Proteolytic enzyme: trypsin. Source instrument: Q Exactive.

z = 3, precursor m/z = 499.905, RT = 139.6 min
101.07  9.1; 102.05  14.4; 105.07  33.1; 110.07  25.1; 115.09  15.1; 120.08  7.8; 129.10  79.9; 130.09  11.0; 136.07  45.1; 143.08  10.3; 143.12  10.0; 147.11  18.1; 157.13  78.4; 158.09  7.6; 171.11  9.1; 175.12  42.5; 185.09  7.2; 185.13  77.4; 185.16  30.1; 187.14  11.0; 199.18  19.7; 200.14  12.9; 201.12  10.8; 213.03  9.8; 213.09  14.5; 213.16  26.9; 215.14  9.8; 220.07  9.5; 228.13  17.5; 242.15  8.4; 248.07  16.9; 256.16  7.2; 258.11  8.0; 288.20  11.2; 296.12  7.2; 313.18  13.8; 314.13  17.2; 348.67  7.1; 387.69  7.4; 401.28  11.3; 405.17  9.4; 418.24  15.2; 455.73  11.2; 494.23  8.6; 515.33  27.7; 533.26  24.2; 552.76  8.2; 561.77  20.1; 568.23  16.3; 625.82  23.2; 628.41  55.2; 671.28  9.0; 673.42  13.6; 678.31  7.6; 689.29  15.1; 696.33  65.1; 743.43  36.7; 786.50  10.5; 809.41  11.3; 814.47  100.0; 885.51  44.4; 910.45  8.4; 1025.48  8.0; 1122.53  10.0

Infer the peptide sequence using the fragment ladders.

In neutral form, the 3+ precursor at m/z 499.905 has a mass of 1496.693 Da.

y fragments, read from the C-terminus, starting with one water and one proton (19.018):
y1 147.11: +128.09 = K
y3 418.24: +271.13 = a gap that may be D + R (this step gives no order)
y4 533.26: +115.02 = D
y5 696.33: +163.07 = Y
y6 809.41: +113.08 = L/I
y7 910.45: +101.04 = T
y8 1025.48: +115.03 = D
y9 1122.53: +97.05 = P
MH+ exceeds the last y ion by 375.17, corresponding to residues left unassigned

From a start of one proton (1.007), the b ions read from the N-terminal end:
b2 248.07: +247.06 = a gap that may be C(+57.02) + S (this step gives no order)
b 689.29: +441.22 = residues left unassigned

The complement of y 1122.53 lies 128.11 from b 248.07: K

From these steps alone: [247.06 Da]KPDTLYD[271.13 Da]K. L = Leu or Ile.

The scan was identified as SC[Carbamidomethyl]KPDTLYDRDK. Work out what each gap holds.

SC[Carbamidomethyl] weighs 247.063, for the gap of 247.06.
RD weighs 271.128, for the gap of 271.13.
The peptide's calculated mass is 1496.693 Da.

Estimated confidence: very high, 99%
Fragment annotation: 147.11 y1, 418.24 y3, 533.26 y4, 696.33 y5, 348.67 y5++, 809.41 y6, 910.45 y7, 455.73 y7++, 1025.48 y8, 1122.53 y9, 561.77 y9++, 625.82 y10++, 248.07 b2, 689.29 b6, 129.10 y1-H2O, 130.09 y1-NH3, 678.31 y5-H2O, 552.76 y9-H2O++, 671.28 b6-H2O, 220.07 a2, 296.12 internal PDT-H2O, 314.13 internal PDT, 136.07 imm. Y